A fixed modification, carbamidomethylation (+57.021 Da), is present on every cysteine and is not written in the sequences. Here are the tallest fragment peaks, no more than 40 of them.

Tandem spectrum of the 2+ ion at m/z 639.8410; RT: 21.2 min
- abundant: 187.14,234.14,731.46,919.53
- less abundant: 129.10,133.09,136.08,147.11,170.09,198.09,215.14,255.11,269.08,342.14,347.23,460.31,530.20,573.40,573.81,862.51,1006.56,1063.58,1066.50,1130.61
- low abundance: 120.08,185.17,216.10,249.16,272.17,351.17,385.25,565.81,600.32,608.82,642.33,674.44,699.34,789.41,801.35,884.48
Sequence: GGTGSGMGTLLLSK
Assignment confidence: low, 50%
Lower-ranked matches: GGTGSGMGTLLISK (low, 50%)
I/L variants: identical fragment masses.
Measured neutral mass: 1277.667 Da
Peak annotations, assuming the first: y7 731.46, y2 234.14, y9 919.53, internal-TL-28 187.14, y11 1063.58, y3 347.23, y10 1006.56, y8 862.51, b4-18 255.11, y1-18 129.10, y1 147.11, y4 460.31, y12-18^2 573.81, internal-TL 215.14, b5-18 342.14, b3-18 198.09, y5 573.40, b7-18 530.20, b3 216.10, y6 674.44, b10-18 801.35, internal-GTLL 385.25

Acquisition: Species: Homo sapiens. Recorded for this sample: run type: fraction series; strain: HEK293; material: cells; fraction: 09. Ions fragmented via HCD.